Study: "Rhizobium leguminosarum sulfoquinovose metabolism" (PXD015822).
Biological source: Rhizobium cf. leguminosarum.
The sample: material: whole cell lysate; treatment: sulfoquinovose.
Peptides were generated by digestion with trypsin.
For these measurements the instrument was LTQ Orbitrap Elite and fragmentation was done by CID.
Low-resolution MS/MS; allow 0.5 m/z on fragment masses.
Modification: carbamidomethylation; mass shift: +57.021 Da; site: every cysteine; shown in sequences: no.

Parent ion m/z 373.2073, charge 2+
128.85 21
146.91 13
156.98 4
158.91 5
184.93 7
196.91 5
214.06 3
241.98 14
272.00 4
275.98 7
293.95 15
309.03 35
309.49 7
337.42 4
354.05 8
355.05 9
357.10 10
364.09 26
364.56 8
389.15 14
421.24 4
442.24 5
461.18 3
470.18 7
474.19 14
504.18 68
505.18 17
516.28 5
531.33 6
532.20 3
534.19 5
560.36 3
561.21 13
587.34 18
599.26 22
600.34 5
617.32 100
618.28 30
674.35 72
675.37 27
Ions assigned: y1 +K 146.91, y2 +E 275.98, y3 +I 389.15, y4 +D 504.18, y5 +L 617.32, y5 2+ 309.03, y6 +G 674.35, b2 +AG 128.85, b3 +L 241.98, b4 +D 357.10, b5 +I 470.18, b6 +E 599.26, a3 214.06, a5 442.24, p-H2O 2+ 364.09, y4 13C 505.18, y5 13C 618.28, y6 13C 675.37
Hits:
1. AGLDIEK - 98%
Modifications: none | Formula: C32H56N8O12 | Cleavages seen: 6 of 6 | Order not shown by the fragments: none